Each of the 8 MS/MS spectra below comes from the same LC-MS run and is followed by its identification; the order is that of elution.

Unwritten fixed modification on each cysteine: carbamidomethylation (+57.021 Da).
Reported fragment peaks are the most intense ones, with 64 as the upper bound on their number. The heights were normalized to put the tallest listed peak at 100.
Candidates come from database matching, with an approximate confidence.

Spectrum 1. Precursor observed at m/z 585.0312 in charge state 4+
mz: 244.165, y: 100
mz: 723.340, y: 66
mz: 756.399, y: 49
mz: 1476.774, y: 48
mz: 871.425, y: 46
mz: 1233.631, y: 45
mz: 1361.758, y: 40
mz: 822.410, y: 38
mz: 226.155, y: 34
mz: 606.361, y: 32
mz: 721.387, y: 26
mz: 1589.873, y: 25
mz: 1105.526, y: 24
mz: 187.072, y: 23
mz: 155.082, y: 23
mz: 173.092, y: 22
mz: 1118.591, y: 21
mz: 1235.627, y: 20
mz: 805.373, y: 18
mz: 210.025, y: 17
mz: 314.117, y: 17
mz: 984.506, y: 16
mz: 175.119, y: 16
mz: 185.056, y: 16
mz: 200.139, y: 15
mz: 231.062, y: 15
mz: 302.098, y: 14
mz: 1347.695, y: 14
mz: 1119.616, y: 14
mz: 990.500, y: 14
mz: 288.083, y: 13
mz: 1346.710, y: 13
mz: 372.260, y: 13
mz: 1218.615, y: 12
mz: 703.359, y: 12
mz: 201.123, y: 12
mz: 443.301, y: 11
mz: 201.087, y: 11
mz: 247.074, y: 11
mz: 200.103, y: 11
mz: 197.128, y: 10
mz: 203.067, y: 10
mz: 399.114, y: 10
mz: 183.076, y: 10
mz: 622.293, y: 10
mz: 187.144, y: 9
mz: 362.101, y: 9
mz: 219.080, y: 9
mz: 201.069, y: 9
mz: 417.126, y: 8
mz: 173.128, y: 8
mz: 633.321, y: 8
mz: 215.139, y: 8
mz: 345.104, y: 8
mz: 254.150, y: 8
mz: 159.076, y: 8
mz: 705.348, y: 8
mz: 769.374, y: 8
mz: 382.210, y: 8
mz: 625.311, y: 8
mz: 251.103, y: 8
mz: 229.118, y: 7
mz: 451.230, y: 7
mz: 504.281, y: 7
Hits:
1. EAMDDGEIDGNRVTLDYAKPK 0.90
Mods: none | Elemental formula: C98H157N27O37S | Theoretical neutral mass: 2336.0954 Da
Peak annotations:
y2 244.165
y3 372.260
y4 443.301
y5 606.361
y6 721.387
y12 1361.758
y13 1476.774
y14 1589.873
b2 201.087
y2-H2O 226.155
b2-H2O 183.076
b3-H2O 314.117
a2 173.092
int(DDG) 288.083
int(DGE) 302.098
int(MDD) 362.101
int(DDGE) 417.126

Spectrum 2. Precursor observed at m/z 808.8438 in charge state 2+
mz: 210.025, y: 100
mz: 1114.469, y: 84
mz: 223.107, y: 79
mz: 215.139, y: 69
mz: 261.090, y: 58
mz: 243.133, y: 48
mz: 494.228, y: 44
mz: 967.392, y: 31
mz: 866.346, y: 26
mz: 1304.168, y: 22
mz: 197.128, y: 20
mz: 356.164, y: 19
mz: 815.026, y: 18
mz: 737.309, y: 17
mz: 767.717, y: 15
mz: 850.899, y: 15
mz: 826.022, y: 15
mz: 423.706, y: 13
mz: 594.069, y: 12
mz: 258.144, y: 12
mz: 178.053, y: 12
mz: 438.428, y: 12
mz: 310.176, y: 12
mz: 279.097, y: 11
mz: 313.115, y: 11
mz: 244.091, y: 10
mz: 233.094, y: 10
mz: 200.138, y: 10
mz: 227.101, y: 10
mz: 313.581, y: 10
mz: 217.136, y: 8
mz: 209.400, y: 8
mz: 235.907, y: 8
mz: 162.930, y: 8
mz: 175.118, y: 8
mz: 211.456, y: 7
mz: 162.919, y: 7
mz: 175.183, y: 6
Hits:
1. ELMEFTENESMEK 0.99
Mods: none | Elemental formula: C67H105N15O27S2 | Theoretical neutral mass: 1615.6746 Da
Peak annotations:
y4 494.228
y6 737.309
y7 866.346
y8 967.392
y9 1114.469
b2 243.133
y2-H2O 258.144
b3-H2O 356.164
a2 215.139

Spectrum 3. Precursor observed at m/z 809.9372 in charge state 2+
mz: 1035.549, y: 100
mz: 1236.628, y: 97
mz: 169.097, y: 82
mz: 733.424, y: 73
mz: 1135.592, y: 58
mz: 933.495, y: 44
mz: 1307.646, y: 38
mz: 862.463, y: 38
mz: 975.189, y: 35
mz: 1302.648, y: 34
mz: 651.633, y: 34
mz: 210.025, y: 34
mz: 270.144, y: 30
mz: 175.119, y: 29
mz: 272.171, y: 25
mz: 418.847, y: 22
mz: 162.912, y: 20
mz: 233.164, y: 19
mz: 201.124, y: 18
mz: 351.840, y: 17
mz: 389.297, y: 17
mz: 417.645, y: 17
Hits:
1. ITPATTTAESISSLAR 0.90
Mods: none | Elemental formula: C68H119N19O26 | Theoretical neutral mass: 1617.8574 Da
Peak annotations:
y1 175.119
y7 733.424
y8 862.463
y9 933.495
y11 1135.592
y12 1236.628
int(TPA) 270.144

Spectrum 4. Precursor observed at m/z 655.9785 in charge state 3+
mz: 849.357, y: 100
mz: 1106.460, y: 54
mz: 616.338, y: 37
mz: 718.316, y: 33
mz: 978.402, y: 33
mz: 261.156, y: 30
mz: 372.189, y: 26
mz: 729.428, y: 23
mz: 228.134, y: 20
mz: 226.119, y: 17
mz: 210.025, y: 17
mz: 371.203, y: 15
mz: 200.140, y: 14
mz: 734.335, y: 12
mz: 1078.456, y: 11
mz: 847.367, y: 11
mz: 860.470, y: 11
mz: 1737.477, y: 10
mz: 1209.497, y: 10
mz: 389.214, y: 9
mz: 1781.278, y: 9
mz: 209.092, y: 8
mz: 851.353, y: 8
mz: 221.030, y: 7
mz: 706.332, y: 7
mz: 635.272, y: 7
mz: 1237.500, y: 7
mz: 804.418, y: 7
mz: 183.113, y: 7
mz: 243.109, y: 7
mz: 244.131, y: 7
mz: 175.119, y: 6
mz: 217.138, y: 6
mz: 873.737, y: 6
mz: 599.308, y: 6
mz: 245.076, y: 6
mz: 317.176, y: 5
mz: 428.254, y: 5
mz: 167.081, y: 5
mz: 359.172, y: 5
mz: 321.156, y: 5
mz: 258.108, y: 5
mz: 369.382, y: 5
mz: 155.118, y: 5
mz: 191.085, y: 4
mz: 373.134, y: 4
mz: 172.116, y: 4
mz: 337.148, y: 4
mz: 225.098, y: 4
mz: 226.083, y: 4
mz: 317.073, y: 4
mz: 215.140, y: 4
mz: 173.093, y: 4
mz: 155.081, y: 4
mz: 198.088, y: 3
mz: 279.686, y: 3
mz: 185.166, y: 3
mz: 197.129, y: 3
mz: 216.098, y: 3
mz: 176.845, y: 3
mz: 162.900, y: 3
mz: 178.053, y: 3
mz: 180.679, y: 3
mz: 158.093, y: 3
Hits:
1. MSMREVDEQMLNIQNK 0.99
Mods: none | Elemental formula: C79H136N24O28S3 | Theoretical neutral mass: 1964.9118 Da
Peak annotations:
y2 261.156
y3 389.214
y5 616.338
y6 729.428
y7 860.470
b5 635.272
b6 734.335
b7 849.357
b8 978.402
b9 1106.460
b10 1237.500
y2-NH3 244.131
y3-H2O 371.203
y3-NH3 372.189
y5-NH3 599.308
a2 191.085
int(LN-CO) 200.140
int(LN) 228.134
int(QN) 243.109
int(DE) 245.076
int(EQ) 258.108
int(DEQ) 373.134

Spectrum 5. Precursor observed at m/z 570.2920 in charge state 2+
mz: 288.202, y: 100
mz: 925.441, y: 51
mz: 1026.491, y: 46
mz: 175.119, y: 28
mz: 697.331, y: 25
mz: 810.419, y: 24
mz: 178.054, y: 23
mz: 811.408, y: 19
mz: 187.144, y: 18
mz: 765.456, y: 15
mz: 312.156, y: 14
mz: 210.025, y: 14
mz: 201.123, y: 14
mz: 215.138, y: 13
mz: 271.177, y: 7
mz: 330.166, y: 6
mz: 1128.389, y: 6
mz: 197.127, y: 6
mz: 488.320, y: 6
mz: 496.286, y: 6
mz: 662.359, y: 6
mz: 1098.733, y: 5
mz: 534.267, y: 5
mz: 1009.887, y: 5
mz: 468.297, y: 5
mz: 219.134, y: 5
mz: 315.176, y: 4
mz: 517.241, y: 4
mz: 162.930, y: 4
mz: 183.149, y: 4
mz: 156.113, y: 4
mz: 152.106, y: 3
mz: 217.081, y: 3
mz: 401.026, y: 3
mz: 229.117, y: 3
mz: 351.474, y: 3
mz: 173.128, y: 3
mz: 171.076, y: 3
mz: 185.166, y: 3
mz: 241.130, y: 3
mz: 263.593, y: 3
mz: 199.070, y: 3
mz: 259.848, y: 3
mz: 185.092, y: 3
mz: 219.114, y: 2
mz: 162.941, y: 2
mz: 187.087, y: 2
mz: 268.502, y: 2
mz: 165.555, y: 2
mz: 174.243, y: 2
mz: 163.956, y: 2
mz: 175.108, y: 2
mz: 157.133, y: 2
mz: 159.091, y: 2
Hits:
1. ITDLYMDLR 0.99
Mods: none | Elemental formula: C50H82N12O16S | Theoretical neutral mass: 1138.5692 Da
Peak annotations:
y1 175.119
y2 288.202
y4 534.267
y5 697.331
y6 810.419
y7 925.441
y8 1026.491
b2 215.138
b3 330.166
y2-NH3 271.177
y4-NH3 517.241
b2-H2O 197.127
b3-H2O 312.156
a2 187.144
int(TD-H2O) 199.070
int(DL-CO) 201.123
int(TD) 217.081
int(DL) 229.117

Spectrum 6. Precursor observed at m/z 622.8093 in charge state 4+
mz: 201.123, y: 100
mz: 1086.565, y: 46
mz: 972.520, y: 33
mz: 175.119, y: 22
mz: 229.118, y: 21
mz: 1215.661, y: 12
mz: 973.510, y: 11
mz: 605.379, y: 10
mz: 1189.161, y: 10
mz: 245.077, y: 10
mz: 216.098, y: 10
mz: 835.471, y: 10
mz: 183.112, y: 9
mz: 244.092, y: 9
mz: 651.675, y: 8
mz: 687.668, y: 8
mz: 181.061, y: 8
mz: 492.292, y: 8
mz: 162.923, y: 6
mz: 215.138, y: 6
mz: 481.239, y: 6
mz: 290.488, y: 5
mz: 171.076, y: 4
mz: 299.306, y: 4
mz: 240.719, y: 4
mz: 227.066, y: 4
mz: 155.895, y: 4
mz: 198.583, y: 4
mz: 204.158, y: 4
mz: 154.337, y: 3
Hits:
1. DLSQDQMDEVLKNHTEIVFAR 0.90
Mods: none | Elemental formula: C106H170N30O37S | Theoretical neutral mass: 2487.2064 Da
Peak annotations:
y1 175.119
y4 492.292
y5 605.379
y7 835.471
y8 972.520
y9 1086.565
b2 229.118
a2 201.123
int(SQ) 216.098
int(DE-H2O) 227.066
int(QD) 244.092
int(DE) 245.077
int(HTEI) 481.239

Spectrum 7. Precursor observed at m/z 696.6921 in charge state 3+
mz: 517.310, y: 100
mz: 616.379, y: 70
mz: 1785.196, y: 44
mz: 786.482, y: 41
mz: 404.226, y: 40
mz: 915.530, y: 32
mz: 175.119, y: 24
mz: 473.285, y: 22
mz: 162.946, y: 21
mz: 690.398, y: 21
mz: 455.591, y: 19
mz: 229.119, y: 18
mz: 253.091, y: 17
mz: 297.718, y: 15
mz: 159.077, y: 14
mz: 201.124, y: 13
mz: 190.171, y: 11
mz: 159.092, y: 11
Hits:
1. LGGTIDDCELVEGLVLTQR 0.90
Mods: only the fixed ones | Elemental formula: C88H150N24O32S | Theoretical neutral mass: 2087.0569 Da
Peak annotations:
y1 175.119
y3 404.226
y4 517.310
y5 616.379
y7 786.482
y8 915.530
int(GT) 159.077
int(ID-CO) 201.124
int(ID) 229.119

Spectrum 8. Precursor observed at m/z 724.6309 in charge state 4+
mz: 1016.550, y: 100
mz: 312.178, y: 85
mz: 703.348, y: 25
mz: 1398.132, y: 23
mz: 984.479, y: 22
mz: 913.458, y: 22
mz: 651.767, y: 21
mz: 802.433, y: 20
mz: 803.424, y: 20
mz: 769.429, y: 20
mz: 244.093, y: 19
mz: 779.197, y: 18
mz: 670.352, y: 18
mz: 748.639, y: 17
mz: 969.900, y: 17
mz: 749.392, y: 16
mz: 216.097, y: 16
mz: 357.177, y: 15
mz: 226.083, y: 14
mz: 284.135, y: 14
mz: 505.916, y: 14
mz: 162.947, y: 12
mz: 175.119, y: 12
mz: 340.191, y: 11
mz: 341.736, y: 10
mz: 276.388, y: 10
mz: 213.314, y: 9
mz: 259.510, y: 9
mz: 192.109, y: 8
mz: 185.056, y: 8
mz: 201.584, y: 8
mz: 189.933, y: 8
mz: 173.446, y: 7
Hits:
1. NELAVDRDVPWGVDSLLTLVYLDHR 0.90
Mods: none | Elemental formula: C130H203N35O40 | Theoretical neutral mass: 2894.4927 Da
Peak annotations:
y1 175.119
y2 312.178
y5 703.348
y6 802.433
y8 1016.550
b2 244.093
b3 357.177
b2-H2O 226.083
a2 216.097

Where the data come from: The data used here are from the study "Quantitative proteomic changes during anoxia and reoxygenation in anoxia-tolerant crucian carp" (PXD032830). Sample details: organism: Carassius carassius. The proteins underwent trypsin digestion. The data come from Q Exactive.